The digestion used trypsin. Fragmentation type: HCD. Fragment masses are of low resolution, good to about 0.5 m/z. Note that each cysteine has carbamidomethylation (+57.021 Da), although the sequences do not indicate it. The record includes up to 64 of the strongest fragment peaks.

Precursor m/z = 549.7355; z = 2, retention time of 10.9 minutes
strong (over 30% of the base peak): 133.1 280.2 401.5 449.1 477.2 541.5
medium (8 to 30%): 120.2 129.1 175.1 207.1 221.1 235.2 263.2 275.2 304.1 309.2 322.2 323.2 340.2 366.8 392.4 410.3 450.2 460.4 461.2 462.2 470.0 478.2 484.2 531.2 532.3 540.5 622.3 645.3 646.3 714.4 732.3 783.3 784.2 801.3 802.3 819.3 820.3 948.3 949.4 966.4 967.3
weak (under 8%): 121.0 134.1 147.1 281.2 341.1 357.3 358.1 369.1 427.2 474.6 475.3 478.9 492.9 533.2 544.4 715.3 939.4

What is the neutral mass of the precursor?
Subtract 1.00728 from the m/z and multiply the result by 2: 1097.456 Da.

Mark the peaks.
y1 = 133.1 | b4 = 477.2 | a4 or y8^2+ = 449.1 | y2 = 280.2 | b8-18 = 801.3 | immonium F = 120.2 | b6 = 645.3 | b8^2+ = 410.3 | b3 = 340.2 | b4 13C = 478.2 | b8 = 819.3 | b9-18 = 948.3 | b7^2+ = 366.8 | a2 = 175.1 | b7 = 732.3 | b9 = 966.4 | b6 13C = 646.3 | y6 = 622.3 | b3-18 = 322.2

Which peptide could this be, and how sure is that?
  DSHHPASSFN (prob. 0.99)

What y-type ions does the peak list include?
y1, y2 and y6.